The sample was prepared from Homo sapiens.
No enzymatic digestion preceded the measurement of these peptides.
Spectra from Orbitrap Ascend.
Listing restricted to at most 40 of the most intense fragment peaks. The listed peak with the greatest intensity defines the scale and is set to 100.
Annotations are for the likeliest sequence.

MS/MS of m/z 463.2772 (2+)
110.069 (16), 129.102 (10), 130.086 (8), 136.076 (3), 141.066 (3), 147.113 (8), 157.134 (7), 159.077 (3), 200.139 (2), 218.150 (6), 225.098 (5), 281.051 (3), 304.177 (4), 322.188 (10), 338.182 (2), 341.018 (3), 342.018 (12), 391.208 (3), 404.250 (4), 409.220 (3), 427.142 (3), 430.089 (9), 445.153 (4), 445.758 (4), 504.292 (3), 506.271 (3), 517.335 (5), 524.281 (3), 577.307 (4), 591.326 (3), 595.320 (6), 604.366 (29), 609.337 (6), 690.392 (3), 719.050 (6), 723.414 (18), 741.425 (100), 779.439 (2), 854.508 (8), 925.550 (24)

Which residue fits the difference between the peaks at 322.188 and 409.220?
Peak-to-peak difference 87.032; matches serine (S), residue mass 87.032.

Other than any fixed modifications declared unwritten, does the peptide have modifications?
Nope.

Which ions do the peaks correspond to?
- y1+, 147.113
- y2+, 218.150
- y4+, 404.250
- y5+, 517.335
- y6+, 604.366
- y7+, 741.425
- y8+, 854.508
- b3+, 322.188
- b4+, 409.220
- b6+, 609.337
- b8+, 779.439
- y1-H2O+, 129.102
- y1-NH3+, 130.086
- y2-H2O+, 200.139
- y7-H2O+, 723.414
- b3-H2O+, 304.177
- b4-H2O+, 391.208
- b5-H2O+, 504.292
- b6-H2O+, 591.326
- b7-H2O+, 690.392
- a2+, 157.134
- prec+, 925.550
- internal HS, 225.098
- internal LHS, 338.182
- Imm-H, 110.069

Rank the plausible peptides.
#1 ALHSISVAK - 99%

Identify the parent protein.
WASH complex subunit 4 (WASHC4, Q2M389), residues 512 to 520.

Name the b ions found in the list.
b3, b4, b6 and b8.

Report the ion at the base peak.
m/z 741.425, ion y7+, the last 7 residues (HSISVAK), charge 1+.

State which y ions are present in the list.
y1, y2, y4, y5, y6, y7 and y8.